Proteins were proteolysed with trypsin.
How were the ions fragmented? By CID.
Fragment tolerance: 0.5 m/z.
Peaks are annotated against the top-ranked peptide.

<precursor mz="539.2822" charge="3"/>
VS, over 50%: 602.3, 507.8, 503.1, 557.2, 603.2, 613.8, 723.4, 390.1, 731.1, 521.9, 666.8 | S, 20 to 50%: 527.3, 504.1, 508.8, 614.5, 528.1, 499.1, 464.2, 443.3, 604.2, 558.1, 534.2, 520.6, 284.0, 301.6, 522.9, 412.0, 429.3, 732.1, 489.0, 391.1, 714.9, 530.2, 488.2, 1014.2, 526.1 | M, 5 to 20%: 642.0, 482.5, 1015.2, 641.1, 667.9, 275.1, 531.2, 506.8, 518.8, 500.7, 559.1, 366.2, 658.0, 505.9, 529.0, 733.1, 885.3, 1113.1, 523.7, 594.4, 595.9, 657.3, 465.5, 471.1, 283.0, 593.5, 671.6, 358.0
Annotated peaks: y2 at 275.1 | b3 at 284.0 | y5++ at 301.6 | y6++ at 366.2 | y3 at 390.1 | b4 at 412.0 | b8++ at 443.3 | y8++ at 488.2 | y4 at 503.1 | b9++ at 507.8 | b5 at 526.1 | b10++ at 557.2 | y5 at 602.3 | b11++ at 613.8 | b6 at 641.1 | y11++ at 666.8 | y12++ at 723.4 | y6 at 731.1 | y6 13C at 732.1 | b8 at 885.3
Likeliest peptide: GILQNDPFEVLDQK
Estimated probability: 0.99
Modified residues: none
Calculated monoisotopic mass: 1614.8253 Da
Error: -0.3 ppm
Backbone bonds with an ion: 10 of 13
Measured neutral mass: 1614.825 Da
Order taken from the database: G1-I2, P7-F8, Q13-K14